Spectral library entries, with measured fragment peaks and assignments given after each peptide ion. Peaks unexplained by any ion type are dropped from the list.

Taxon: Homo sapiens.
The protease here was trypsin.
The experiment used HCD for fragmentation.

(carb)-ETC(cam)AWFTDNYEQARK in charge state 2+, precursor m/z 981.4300
```
	136.076,161 = immonium Y
	147.113,112 = y1
	159.091,272 = immonium W
	173.056,441 = b1
	204.081,74 = int C(cam)A-28
	232.075,198 = int C(cam)A
	262.085,114 = int TC(cam)
	274.103,313 = b2
	329.145,115 = int EQA
	333.122,309 = int TC(cam)A
	374.252,130 = y3
	416.121,211 = b3-18
	434.134,200 = b3
	502.308,243 = y4
	505.171,245 = b4
	631.352,129 = y5
	794.420,145 = y6
	891.437,150 = y7-17
	908.459,680 = y7
	1023.483,337 = y8
	1107.512,129 = y9-17
	1124.534,950 = y9
	1271.603,1000 = y10
	1457.680,588 = y11
	1528.719,182 = y12
	1529.725,196 = y12 M+1
```
Confidence: 99%